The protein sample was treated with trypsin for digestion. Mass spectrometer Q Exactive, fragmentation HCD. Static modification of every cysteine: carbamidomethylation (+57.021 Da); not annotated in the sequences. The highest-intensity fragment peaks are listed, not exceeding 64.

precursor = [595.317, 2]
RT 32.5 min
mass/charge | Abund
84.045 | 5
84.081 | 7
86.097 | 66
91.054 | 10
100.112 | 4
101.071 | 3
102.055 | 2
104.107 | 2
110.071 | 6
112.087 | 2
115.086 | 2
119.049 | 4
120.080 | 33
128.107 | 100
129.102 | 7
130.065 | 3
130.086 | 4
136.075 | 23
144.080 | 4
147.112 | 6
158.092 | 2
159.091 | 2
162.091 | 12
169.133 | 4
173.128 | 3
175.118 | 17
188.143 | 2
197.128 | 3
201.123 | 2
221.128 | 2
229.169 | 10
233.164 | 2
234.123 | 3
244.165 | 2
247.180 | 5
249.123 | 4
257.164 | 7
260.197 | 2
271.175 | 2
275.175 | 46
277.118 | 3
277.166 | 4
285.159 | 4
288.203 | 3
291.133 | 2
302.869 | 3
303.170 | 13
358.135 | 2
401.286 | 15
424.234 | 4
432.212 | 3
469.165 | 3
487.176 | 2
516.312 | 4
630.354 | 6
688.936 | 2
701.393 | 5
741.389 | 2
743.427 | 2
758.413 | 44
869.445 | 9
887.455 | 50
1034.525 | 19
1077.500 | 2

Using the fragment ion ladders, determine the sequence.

Precursor: m/z 595.317; charge: 2+; neutral mass: 1188.619 Da.

Series: y; read from: C-terminus; start: water plus a proton (19.018):
y1 175.118: +156.100 = R
y2 288.203: +113.085 = L/I
y3 401.286: +113.083 = L/I
y4 516.312: +115.026 = D
y5 630.354: +114.042 = N
y6 701.393: +71.039 = A
y7 758.413: +57.020 = G
y8 887.455: +129.042 = E
y9 1034.525: +147.070 = F
From the last y ion up to MH+: 155.10 = L/I with the terminal +42.01

From a start of one proton (1.007), the b ions read from the N-terminal end:
b? 303.170: +302.163 = a gap of unknown composition
b? 432.212: +129.042 = E

Match: [Acetyl]-IFEGANDILR, calculated mass 1188.614 Da. Caveat: nothing in these steps tells L from I.

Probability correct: 0.85
What each peak is: 128.107 (a1); 86.097 (immonium L/I); 887.455 (y8); 275.175 (a2); 758.413 (y7); 120.080 (immonium F); 1034.525 (y9); 175.118 (y1); 401.286 (y3); 303.170 (b2); 869.445 (y8-18); 630.354 (y5); 84.045 (immonium E-18); 701.393 (y6); 285.159 (b2-18); 249.123 (int(FE-28)); 516.312 (y4); 288.203 (y2); 432.212 (b3); 277.118 (int(FE)); 102.055 (immonium E); 271.175 (y2-17); 741.389 (y7-17); 158.092 (y1-17); 358.135 (int(GAND)); 112.087 (immonium R-17)